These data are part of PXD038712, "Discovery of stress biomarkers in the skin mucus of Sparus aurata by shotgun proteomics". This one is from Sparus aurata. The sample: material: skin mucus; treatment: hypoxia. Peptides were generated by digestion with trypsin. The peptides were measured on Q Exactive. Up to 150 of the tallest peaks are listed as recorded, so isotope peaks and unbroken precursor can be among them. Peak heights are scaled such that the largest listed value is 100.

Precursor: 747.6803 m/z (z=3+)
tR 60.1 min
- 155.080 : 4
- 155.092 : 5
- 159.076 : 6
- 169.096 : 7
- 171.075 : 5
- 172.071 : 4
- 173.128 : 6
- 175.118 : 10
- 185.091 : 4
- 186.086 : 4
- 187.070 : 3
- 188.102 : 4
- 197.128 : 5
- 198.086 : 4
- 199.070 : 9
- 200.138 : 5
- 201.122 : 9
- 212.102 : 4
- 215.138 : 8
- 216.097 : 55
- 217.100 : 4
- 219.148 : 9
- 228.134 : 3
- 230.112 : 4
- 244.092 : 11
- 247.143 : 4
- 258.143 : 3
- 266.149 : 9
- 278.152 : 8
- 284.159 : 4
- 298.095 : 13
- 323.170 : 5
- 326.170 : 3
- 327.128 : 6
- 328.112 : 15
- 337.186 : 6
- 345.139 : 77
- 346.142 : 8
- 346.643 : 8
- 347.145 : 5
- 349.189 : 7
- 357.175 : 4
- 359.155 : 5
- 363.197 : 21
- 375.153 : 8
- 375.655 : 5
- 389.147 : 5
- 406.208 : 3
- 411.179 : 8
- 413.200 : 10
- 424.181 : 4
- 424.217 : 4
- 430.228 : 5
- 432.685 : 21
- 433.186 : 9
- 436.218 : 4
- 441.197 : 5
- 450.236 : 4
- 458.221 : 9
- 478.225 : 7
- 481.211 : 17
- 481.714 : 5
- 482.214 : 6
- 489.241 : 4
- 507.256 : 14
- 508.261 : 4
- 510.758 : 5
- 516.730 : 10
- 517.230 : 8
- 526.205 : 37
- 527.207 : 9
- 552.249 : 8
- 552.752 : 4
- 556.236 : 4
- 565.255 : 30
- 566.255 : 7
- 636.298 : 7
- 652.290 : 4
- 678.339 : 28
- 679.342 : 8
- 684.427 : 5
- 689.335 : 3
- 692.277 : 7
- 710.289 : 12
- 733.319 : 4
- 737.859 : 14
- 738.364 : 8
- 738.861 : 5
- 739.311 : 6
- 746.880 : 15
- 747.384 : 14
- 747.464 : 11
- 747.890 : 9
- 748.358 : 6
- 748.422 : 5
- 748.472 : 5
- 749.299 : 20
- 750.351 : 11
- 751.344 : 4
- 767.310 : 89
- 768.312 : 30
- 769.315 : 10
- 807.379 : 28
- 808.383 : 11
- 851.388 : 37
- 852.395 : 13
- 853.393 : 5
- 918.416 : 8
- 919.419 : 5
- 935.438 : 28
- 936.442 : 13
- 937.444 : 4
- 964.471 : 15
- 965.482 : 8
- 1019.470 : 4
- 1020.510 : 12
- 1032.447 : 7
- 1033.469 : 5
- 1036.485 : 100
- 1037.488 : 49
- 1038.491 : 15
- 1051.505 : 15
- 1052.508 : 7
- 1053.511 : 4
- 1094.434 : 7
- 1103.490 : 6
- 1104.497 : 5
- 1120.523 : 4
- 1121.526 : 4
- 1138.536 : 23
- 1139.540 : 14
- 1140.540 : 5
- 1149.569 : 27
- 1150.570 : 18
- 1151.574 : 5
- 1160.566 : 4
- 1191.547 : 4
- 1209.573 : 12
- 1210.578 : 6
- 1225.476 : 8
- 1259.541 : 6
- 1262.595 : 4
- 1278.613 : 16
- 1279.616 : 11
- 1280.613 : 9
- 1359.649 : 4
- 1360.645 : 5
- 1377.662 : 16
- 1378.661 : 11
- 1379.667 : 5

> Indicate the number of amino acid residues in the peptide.
The peptide is 22 residues long.

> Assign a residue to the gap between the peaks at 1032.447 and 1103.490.
A difference of 71.043 is observed; it matches alanine (A), residue mass 71.037.

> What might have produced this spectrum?
HC(cam)IDPSGPPAASSLTNEGTAMK, very high, 99%

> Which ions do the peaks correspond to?
- 767.310: b_7
- 345.139: TNE internal
- 216.097: TN internal
- 526.205: b_4
- 851.388: y_8
- 768.312: b_7 iso1
- 1138.536: y_11
- 432.685: b_8++
- 749.299: b_7-H2O
- 481.211: b_9++
- 1377.662: y_14
- 964.471: y_9
- 1051.505: y_10
- 507.256: y_5
- 737.859: y_15++
- 1139.540: y_11 iso1
- 852.395: y_8 iso1
- 298.095: b_2
- 1209.573: y_12
- 710.289: b_6
- 1378.661: y_14 iso1
- 244.092: NE internal
- 769.315: b_7 iso2
- 516.730: b_10++
- 413.200: IDPS internal
- 266.149: PPA internal
- 527.207: b_4 iso1
- 433.186: b_8++ iso1
- 201.122: SL internal
- 458.221: LTNE internal
- 375.153: b_7-H2O++
- 738.364: y_15++ iso1
- 346.643: b_6-H2O++
- 278.152: y_2
- 346.142: TNE internal iso1
- 965.482: y_9 iso1
- 517.230: b_10++ iso1
- 411.179: b_3
- 215.138: LT internal
- 552.249: b_11++
- 1052.508: y_10 iso1
- 636.298: y_6
- 349.189: y_3
- 169.096: PA internal
- 1032.447: b_10
- 692.277: b_6-H2O
- 739.311: a_7
- 159.076: AS internal
- 173.128: SL-CO internal
- 1103.490: b_11
- 1259.541: b_13-H2O
- 327.128: TNE-H2O internal
- 1210.578: y_12 iso1
- 337.186: PPAA internal
- 738.861: y_15++ iso2
- 347.145: b_6-H2O++ iso1
- 375.655: b_7-H2O++ iso1
- 389.147: C(cam)ID internal
- 323.170: GPPA internal
- 359.155: EGTA internal
- 1140.540: y_11 iso2
- 853.393: y_8 iso2
- 481.714: b_9++ iso1
- 1379.667: y_14 iso2
- 1360.645: y_14-NH3
- 1104.497: b_11 iso1
- 197.128: LT-H2O internal
- 230.112: AAS internal
- 198.086: TN-H2O internal
- 1262.595: y_13-H2O
- 436.218: PSGPP internal
- 217.100: TN internal iso1
- 1359.649: y_14-H2O
- 552.752: b_11++ iso1
- 733.319: y_7-NH3
- 155.080: GP internal
- 1053.511: y_10 iso2
- 185.091: PS internal
- 188.102: TN-CO internal
- 450.236: y_4
- 424.217: PPAAS internal
- 1120.523: y_11-H2O
- 1121.526: y_11-H2O iso1
- 212.102: AAS-H2O internal
- 508.261: y_5 iso1
- 689.335: y_14++
- 187.070: EG internal
- 326.170: IDP internal

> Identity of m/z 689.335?
The ion y_14++ accounts for m/z 689.335: the last 14 residues (PAASSLTNEGTAMK), charge 2+.

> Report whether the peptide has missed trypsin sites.
Missed sites: 0.

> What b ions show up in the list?
b2, b3, b4, b6, b7, b8, b9, b10 and b11.

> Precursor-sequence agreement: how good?
The m/z should be 747.6807 in theory, so the error is -0.5 ppm.